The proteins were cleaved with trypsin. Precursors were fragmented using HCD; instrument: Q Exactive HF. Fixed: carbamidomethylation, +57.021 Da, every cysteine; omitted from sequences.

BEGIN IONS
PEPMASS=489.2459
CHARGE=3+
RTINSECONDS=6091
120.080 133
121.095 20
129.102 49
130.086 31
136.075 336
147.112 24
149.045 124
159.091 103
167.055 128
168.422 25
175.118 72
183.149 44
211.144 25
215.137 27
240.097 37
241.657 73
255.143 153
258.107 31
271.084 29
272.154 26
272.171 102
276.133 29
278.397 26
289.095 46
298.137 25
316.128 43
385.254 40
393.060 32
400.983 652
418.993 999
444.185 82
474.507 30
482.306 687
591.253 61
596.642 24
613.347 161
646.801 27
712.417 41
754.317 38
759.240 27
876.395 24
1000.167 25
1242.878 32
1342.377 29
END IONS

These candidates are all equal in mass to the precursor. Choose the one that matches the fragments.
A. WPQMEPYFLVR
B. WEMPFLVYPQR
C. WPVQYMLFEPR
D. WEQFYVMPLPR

WEQFYVMPLPR, option D. The b and y ions that match come to 1 for A, 2 for B, 2 for C and 11 for D.

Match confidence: confident
Fragment assignments: immonium F (120.080); immonium Y (136.075); immonium W (159.091); y1 (175.118); int(PL-CO) (183.149); int(PL) (211.144); int(EQ-H2O) (240.097); y4²⁺ (241.657); y2-NH3 (255.143); int(EQ) (258.107); y2 (272.171); int(QF) (276.133); b2 (316.128); y3 (385.254); b3 (444.185); y4 (482.306); b4 (591.253); y5 (613.347); y6 (712.417); b5 (754.317)